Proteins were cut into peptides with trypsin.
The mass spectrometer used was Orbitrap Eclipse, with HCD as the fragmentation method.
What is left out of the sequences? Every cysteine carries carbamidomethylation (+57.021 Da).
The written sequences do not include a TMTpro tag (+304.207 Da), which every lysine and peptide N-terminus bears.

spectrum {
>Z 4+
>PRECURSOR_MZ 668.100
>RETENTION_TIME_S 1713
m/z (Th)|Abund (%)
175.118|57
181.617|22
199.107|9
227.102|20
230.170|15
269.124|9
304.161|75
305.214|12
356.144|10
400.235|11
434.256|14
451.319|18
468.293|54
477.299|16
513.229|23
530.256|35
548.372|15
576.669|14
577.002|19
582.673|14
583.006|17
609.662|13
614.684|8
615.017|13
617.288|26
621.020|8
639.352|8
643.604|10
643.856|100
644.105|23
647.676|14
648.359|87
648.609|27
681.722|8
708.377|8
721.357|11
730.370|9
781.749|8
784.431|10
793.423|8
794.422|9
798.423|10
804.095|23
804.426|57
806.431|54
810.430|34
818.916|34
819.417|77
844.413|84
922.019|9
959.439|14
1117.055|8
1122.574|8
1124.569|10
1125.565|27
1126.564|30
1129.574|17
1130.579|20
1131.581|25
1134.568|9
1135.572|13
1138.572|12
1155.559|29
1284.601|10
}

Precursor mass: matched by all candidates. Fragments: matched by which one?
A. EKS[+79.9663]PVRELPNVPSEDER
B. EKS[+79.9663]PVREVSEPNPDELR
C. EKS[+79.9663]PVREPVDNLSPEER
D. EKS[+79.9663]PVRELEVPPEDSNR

C, EKS[+79.9663]PVREPVDNLSPEER. Number of matched b and y ions: 6 for A, 5 for B, 12 for C and 6 for D.

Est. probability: 99%
Fragment ions:
y1 +R: 175.118
y2 +E: 304.161
y4 +PE: 530.256
y5 +S: 617.288
y6 +L: 730.370
y7 +N: 844.413
y8 +D: 959.439
y10 +PV: 1155.559
y11 +E: 1284.601
y14++ +PVR: 818.916
b1 +E: 434.256
b8++: 806.431
y4-NH3: 513.229
b3-H3PO4++: 468.293
precursor-H3PO4++++: 643.604
int(PEE): 356.144
cleaved tag: 305.214